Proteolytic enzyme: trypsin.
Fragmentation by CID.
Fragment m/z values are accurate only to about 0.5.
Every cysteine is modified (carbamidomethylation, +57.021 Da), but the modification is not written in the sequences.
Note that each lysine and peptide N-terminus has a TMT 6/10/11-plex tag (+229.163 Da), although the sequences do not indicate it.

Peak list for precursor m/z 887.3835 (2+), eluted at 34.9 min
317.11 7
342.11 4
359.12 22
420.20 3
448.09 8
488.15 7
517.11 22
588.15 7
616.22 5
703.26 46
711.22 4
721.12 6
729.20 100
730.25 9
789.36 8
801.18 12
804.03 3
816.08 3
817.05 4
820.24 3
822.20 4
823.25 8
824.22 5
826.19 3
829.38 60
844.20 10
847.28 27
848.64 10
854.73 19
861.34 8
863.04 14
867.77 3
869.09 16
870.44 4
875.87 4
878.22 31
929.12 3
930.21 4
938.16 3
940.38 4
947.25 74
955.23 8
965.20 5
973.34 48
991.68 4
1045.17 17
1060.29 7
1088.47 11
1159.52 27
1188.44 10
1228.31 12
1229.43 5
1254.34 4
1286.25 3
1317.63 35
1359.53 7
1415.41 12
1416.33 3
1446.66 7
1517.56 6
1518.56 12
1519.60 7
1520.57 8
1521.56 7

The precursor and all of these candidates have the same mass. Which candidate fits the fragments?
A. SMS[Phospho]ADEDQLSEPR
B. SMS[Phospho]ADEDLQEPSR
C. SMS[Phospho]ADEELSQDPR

Answer: B
Per candidate, the matched b and y ions number 12 for A, 15 for B and 9 for C.

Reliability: 98%
What each peak is: 359.12 y3, 488.15 y4, 616.22 y5, 729.20 y6, 844.20 y7, 973.34 y8, 1088.47 y9, 1159.52 y10, 317.11 b1, 448.09 b2, 801.18 b5, 930.21 b6, 1045.17 b7, 1286.25 b9, 1415.41 b10, 342.11 y3-17, 711.22 y6-18, 826.19 y7-18, 955.23 y8-18, 1228.31 y11-98, 1359.53 y12-98, 517.11 b3-98, 588.15 b4-98, 703.26 b5-98, 947.25 b7-98, 1060.29 b8-98, 1188.44 b9-98, 1317.63 b10-98, 420.20 a2, 878.22 precursor-18^2, 730.25 y6 isotope, 1229.43 y11-98 isotope, 1416.33 b10 isotope